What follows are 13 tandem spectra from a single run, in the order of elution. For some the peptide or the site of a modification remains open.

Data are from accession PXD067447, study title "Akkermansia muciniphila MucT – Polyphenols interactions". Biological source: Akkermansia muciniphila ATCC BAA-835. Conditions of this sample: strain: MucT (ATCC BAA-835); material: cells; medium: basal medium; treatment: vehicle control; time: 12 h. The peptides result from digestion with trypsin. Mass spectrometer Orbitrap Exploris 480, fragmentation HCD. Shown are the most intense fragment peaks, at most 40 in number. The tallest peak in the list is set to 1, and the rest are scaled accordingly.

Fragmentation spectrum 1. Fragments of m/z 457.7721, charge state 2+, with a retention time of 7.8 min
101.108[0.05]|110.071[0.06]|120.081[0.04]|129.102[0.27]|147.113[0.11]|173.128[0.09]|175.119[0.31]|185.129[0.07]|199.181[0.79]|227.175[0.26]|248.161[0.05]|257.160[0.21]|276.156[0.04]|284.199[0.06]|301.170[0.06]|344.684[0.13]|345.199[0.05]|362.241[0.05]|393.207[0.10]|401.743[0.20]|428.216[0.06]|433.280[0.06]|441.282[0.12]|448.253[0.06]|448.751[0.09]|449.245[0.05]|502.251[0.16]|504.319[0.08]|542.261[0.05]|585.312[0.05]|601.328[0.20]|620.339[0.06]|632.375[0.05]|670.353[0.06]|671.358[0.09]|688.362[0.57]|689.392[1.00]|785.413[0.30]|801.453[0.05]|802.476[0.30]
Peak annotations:
y1 147.11
y5 601.33
y5(2+) 301.17
y6 688.36
y6(2+) 344.68
y7 801.45
b2 227.18
y1-H2O 129.10
y6-H2O 670.35
a2 199.18
internal SPDK 428.22
immonium K 101.11
Interpretation: LISPDKNK
Estimated confidence: 0.95
Lower-ranked matches: none in contention

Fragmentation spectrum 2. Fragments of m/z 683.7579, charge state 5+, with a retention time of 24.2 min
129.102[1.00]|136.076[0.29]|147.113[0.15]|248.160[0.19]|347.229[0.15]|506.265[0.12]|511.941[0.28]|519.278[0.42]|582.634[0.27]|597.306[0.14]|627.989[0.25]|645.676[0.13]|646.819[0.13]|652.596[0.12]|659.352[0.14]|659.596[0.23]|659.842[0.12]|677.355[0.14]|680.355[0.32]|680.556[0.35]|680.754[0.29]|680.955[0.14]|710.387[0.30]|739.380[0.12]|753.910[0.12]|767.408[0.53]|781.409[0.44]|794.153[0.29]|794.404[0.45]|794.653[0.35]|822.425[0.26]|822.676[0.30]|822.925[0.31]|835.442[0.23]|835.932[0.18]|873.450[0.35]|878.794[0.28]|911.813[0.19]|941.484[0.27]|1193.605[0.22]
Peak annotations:
y1 147.11
y2 248.16
y3 347.23
y5 519.28
y7 781.41
y11 1193.61
y11(2+) 597.31
y14(2+) 753.91
y15(2+) 835.44
y17(2+) 941.48
y17(3+) 627.99
b11(2+) 710.39
b12(2+) 767.41
b12(3+) 511.94
b14(2+) 873.45
b14(3+) 582.63
b22(3+) 878.79
b23(3+) 911.81
y1-H2O 129.10
p-NH3(5+) 680.36
immonium Y 136.08
p-NH3(5+) 13C 680.56
p-NH3(5+) 13C2 680.75
p-NH3(5+) 13C3 680.96
Interpretation: KIGYHDWIRLHNPDYGKKPSEVVYGDVTK
Estimated confidence: 0.90
Lower-ranked matches: none in contention

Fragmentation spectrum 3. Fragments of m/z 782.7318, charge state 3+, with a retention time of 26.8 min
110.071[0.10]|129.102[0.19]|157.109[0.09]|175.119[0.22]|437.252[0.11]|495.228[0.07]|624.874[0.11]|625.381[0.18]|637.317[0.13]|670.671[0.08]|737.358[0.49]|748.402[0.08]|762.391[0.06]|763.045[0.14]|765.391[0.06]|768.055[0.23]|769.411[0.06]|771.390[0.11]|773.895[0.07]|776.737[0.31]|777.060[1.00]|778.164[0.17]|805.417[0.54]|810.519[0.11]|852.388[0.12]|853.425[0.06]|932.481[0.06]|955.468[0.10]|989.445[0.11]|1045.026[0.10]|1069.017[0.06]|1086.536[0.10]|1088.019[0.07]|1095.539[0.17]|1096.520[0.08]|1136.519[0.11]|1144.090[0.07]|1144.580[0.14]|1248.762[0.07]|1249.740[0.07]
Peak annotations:
y1 175.12
y3 437.25
y6 737.36
y7 852.39
y8 989.45
y8(2+) 495.23
y9 1136.52
y17(2+) 1045.03
y18(2+) 1095.54
b13(2+) 805.42
b16(2+) 955.47
b18(2+) 1086.54
y1-H2O 157.11
b7-NH3 853.43
p-H2O(3+) 776.74
p-NH3(3+) 777.06
immonium H 110.07
Interpretation: RTPERVMVQIFHDGNEVYR
Estimated confidence: 0.90
Lower-ranked matches: none in contention

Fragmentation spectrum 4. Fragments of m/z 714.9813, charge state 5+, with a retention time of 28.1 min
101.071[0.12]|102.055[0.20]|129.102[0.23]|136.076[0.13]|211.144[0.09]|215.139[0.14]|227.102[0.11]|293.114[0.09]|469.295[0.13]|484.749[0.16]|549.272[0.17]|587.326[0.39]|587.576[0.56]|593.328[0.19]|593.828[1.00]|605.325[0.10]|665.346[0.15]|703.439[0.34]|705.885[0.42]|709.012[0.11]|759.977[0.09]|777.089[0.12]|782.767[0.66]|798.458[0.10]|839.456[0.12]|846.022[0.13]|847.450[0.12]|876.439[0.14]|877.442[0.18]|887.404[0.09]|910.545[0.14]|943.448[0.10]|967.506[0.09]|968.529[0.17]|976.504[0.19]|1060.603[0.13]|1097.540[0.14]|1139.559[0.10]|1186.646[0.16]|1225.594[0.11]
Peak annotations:
y8 798.46
y14(2+) 703.44
y14(3+) 469.30
y15(2+) 759.98
y17(2+) 846.02
y18(2+) 910.55
y21(2+) 1060.60
y23(3+) 782.77
b9 967.51
b11 1225.59
y1-H2O 129.10
a2 101.07
immonium E 102.06
Interpretation: GAPLKEELEEEPENGEETALPIKVAVVGRPNAGK
Estimated confidence: 0.60
Lower-ranked matches: something unlisted, probability 0.40

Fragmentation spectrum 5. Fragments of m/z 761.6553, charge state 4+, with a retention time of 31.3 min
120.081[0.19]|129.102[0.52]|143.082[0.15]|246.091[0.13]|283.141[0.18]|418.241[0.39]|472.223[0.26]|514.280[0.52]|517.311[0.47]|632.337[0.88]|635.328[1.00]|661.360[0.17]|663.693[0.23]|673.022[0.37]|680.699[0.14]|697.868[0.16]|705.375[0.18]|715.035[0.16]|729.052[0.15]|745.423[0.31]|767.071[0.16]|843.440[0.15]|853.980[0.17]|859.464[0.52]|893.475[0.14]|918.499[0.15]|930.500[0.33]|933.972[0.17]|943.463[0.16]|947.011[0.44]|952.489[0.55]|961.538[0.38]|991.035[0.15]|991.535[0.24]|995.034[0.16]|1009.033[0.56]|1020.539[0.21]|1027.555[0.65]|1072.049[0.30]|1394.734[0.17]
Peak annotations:
y4 418.24
y5 517.31
y6 632.34
y7 745.42
y8 859.46
y9 930.50
y10 1027.56
y10(2+) 514.28
b9 961.54
b17(2+) 952.49
b17(3+) 635.33
b18(2+) 1009.03
b18(3+) 673.02
b19(3+) 705.38
b20(3+) 729.05
b21(3+) 767.07
internal PAN 283.14
Interpretation: KGTLLAVYDIRYNHSGDLPANIDVGVSR
Estimated confidence: 0.90
Lower-ranked matches: none in contention

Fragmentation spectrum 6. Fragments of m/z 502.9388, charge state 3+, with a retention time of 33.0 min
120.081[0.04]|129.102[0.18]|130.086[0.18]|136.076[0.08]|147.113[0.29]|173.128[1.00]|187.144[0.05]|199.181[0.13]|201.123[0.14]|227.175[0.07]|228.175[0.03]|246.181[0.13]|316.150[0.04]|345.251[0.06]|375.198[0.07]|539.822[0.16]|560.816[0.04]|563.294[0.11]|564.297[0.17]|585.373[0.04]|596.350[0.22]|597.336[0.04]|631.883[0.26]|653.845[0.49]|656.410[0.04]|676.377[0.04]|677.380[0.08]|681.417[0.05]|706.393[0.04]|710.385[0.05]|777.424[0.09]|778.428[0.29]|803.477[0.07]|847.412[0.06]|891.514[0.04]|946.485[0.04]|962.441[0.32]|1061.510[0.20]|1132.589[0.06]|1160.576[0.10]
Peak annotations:
y1 147.11
y2 246.18
y3 345.25
y3(2+) 173.13
y9(2+) 560.82
y11(2+) 653.85
y12(2+) 710.39
b2 201.12
b3 316.15
y1-H2O 129.10
y1-NH3 130.09
internal YLRM 564.30
immonium Y 136.08
Interpretation: SLDAYLRMPDVVK
Estimated confidence: 0.99
Lower-ranked matches: none in contention

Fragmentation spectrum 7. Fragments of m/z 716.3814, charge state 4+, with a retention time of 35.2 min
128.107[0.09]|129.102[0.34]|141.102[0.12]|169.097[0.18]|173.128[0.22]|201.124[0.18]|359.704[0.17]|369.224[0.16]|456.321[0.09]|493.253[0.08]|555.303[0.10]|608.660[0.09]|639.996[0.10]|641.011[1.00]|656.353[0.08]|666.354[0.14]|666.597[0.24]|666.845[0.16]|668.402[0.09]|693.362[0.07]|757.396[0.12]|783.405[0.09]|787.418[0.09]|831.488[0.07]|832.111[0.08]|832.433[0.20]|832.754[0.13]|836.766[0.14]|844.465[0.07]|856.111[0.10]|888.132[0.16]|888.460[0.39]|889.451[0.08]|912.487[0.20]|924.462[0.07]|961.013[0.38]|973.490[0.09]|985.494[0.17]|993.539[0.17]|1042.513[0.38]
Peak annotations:
y6(2+) 359.70
y7 831.49
y14(2+) 787.42
y22(3+) 832.11
y24(3+) 888.13
y24(4+) 666.35
b2 201.12
y1-H2O 129.10
a2 173.13
y24(3+) 13C 888.46
Interpretation: VTPAFSDCINKLGVDEKDVIPFGRNK
Estimated confidence: 0.60
Lower-ranked matches: something unlisted, probability 0.40
Likely interfering peptide: KITIPDPNNIGPMTTWPPR, 3+, precursor 716.71. Ions: y3 369.22, b4 456.32, y4 555.30, y5 656.35, b6 668.40, y8 985.49, b9 993.54, y9 1042.51

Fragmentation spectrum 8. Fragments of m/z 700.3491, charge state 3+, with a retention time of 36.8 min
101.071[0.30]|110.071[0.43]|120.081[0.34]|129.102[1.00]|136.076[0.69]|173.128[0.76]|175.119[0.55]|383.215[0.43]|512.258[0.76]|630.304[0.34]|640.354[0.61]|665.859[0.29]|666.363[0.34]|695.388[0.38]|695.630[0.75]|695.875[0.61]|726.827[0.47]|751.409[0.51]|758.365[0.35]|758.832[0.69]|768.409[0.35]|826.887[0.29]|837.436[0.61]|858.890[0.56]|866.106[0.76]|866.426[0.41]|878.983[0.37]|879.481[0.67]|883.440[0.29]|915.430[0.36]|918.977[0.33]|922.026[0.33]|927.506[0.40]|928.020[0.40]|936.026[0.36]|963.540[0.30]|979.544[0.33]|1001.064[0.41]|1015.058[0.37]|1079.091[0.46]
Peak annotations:
y1 175.12
y13(2+) 758.83
y15(2+) 858.89
y16(2+) 915.43
y13-CH4SO(2+) 726.83
y15-CH4SO(2+) 826.89
immonium F 120.08
immonium Y 136.08
Interpretation: IGVLSLPSFYADM(+15.99)EGGDRR
Estimated confidence: 0.60
Lower-ranked matches: something unlisted, probability 0.40

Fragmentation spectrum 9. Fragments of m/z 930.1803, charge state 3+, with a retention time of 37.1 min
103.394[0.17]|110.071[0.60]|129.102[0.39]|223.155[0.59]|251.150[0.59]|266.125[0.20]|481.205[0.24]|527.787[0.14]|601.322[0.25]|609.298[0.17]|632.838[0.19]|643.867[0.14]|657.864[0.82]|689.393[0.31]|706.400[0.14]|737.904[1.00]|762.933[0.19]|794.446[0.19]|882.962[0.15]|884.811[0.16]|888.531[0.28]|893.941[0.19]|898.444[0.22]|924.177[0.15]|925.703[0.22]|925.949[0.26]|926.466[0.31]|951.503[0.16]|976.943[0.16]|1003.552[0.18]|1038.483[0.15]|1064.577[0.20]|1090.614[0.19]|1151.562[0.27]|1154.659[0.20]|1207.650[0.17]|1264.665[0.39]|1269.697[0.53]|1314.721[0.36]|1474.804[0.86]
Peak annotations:
y6 689.39
y8 888.53
y9 1003.55
y11 1207.65
y12 1264.67
y12(2+) 632.84
y14 1474.80
y14(2+) 737.90
y15(2+) 794.45
y20(2+) 1090.61
y21(2+) 1154.66
y23(2+) 1269.70
b2 251.15
b4 481.21
b5 609.30
b8 926.47
b9(2+) 527.79
b10(2+) 601.32
b11 1314.72
b11(2+) 657.86
b13(2+) 762.93
a2 223.16
p-H2O(3+) 924.18
immonium H 110.07
Interpretation: HIDDKGFIKFLPLGGFDAKTLTAQR
Estimated confidence: 0.99
Lower-ranked matches: none in contention

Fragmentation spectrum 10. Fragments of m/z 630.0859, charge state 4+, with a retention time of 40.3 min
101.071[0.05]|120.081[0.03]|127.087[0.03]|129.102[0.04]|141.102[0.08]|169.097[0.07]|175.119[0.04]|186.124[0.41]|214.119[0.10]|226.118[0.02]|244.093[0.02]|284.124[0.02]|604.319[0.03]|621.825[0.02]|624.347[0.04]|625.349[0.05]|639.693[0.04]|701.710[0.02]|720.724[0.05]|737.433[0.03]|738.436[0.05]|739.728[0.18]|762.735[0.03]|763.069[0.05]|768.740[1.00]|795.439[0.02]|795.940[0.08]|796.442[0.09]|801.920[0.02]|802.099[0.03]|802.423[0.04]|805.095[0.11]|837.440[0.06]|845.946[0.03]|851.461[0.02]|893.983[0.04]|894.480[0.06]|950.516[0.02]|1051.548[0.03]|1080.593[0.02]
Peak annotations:
y1 175.12
y13(2+) 845.95
y15(3+) 639.69
y17(3+) 701.71
y18(3+) 720.72
y19(3+) 739.73
y20(3+) 768.74
b2 214.12
y12-NH3(2+) 801.92
y13-NH3(2+) 837.44
y14-NH3(2+) 893.98
y15-NH3(2+) 950.52
b3-NH3 284.12
a2 186.12
internal GGE 244.09
immonium Q 101.07
immonium F 120.08
y14-NH3(2+) 13C 894.48
Interpretation: NVSGGGELLAYFFRLPRQEHAR
Estimated confidence: 0.90
Lower-ranked matches: none in contention

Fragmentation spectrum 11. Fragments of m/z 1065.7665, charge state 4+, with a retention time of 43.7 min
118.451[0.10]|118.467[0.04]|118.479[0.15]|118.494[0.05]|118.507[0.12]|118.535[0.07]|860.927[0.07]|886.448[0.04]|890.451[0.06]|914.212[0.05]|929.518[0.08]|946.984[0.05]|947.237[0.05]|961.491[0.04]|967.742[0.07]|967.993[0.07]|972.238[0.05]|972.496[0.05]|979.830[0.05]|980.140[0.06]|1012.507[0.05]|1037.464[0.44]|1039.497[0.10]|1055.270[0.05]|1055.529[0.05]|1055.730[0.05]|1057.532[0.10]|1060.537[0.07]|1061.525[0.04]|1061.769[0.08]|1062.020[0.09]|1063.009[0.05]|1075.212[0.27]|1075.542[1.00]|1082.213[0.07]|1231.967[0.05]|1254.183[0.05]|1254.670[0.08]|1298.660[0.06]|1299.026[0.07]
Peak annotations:
y15(2+) 860.93
y28(3+) 1075.21
b9 1037.46
y18-H2O(2+) 1039.50
p-NH3(4+) 1061.53
p-NH3(4+) 13C 1061.77
p-NH3(4+) 13C2 1062.02
y28(3+) 13C 1075.54
Interpretation: (-17.03)-QRVENNPTDPQTRFELGQALFDCGNYTEAIPELQRAR
Estimated confidence: 0.60
Lower-ranked matches: something unlisted, probability 0.40

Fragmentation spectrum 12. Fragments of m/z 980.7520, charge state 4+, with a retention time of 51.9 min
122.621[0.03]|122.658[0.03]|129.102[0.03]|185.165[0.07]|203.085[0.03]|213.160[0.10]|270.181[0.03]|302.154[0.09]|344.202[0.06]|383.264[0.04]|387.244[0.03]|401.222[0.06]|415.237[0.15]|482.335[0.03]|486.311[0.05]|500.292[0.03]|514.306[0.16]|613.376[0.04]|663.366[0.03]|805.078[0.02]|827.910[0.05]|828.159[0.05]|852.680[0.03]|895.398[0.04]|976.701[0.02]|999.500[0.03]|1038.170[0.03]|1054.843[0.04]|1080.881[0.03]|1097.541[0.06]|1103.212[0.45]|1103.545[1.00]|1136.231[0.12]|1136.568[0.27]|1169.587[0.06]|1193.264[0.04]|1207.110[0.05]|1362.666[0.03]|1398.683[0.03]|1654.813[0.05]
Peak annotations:
y11(2+) 663.37
y21(2+) 1207.11
y21(3+) 805.08
y24(2+) 1398.68
y26(3+) 999.50
y29(3+) 1103.21
y30(3+) 1136.23
b2 213.16
b3 344.20
b4 415.24
b5 514.31
b6 613.38
y1-H2O 129.10
a2 185.17
a4 387.24
a5 486.31
internal AVV 270.18
internal MAV 302.15
internal MAVV 401.22
y29(3+) 13C 1103.55
y30(3+) 13C 1136.57
Interpretation: VLMAVVPVDTVHMDVRPDTAEGFDALRSLAEYFQK
Estimated confidence: 0.90
Lower-ranked matches: none in contention

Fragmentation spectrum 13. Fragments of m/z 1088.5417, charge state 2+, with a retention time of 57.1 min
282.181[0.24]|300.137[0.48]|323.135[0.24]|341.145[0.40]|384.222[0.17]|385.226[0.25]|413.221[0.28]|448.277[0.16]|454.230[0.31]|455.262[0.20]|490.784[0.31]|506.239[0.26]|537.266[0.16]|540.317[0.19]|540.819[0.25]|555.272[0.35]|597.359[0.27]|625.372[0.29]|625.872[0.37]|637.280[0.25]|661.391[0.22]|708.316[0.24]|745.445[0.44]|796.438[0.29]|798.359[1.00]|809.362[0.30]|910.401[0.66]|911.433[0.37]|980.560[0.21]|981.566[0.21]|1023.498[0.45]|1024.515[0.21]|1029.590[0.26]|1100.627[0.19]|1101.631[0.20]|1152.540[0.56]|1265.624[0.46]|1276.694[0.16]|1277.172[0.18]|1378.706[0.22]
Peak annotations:
y4 506.24
y5 637.28
y6 708.32
y7 809.36
y8 910.40
y9 1023.50
y10 1152.54
y11 1265.62
y12 1378.71
b3 341.15
b4 454.23
b5 555.27
b7 798.36
b8 911.43
b9 1024.52
b3-H2O 323.14
b5-H2O 537.27
Interpretation: (-17.03)-QTQITNELLEITTAMRAME
Estimated confidence: 0.99
Lower-ranked matches: none in contention